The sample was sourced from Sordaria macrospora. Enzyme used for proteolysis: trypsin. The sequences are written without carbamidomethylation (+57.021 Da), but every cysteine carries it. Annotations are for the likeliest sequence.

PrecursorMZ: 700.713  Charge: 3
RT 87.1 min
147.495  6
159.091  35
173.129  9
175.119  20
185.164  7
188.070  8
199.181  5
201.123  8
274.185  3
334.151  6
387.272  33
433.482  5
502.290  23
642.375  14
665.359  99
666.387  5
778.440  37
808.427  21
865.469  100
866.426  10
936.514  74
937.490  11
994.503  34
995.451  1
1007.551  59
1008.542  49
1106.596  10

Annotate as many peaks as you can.
y1 (175.119) | y2 (274.185) | y3 (387.272) | y4 (502.290) | y5 (665.359) | y6 (778.440) | y7 (865.469) | y8 (936.514) | y9 (1007.551) | y10 (1106.596) | b6 (808.427) | b7 (994.503) | internal SL-CO (173.129) | internal SL (201.123) | internal FW (334.151) | imm W (159.091)

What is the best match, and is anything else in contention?
LKQQYFWVAASLYDIVR
Posterior probability: 99%
Runners-up: none

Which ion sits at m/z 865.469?
The signal at m/z 865.469 is annotated y7: the last 7 residues (SLYDIVR), charge 1+.

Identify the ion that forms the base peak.
mz=865.469; ion=y7; description=the last 7 residues (SLYDIVR), charge 1+

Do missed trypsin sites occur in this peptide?
Yes, 1; the enzyme did not cut after K2.

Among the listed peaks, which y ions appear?
y1, y2, y3, y4, y5, y6, y7, y8, y9 and y10.